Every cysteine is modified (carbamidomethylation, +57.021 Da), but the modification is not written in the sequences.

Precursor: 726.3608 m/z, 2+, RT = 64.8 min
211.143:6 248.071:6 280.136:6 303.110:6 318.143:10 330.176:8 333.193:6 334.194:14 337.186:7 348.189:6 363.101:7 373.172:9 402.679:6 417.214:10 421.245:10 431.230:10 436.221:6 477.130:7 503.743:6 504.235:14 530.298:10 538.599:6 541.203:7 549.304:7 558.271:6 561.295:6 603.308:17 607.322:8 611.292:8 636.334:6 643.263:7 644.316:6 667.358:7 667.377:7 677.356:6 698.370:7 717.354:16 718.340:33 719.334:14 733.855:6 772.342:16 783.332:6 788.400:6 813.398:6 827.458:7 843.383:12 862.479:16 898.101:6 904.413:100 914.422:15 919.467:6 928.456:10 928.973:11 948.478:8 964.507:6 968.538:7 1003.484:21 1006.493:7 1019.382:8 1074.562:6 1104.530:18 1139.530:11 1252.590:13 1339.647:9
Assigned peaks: y5 (504.235), y6 (603.308), y7 (718.340), y8 (904.413), y9 (1003.484), y10 (1104.530), b3 (348.189), b8 (948.478), y3-NH3 (373.172), b3-H2O (330.176), b4-H2O (431.230), b5-H2O (530.298), p-H2O^2 (717.354)
Interpretation: ISFTVWDVGGQDK
How sure: near certain
Modifications: none
Formula: C66H98N16O21
Calculated monoisotopic mass: 1450.7092 Da
Matched intensity: 40%
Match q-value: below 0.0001
Observed mass: 1450.707 Da

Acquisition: The origin of the sample is Homo sapiens. Sample conditions: material: esophagogastric junction tissue. Digestion: trypsin. The experiment used autoflex as its mass spectrometer.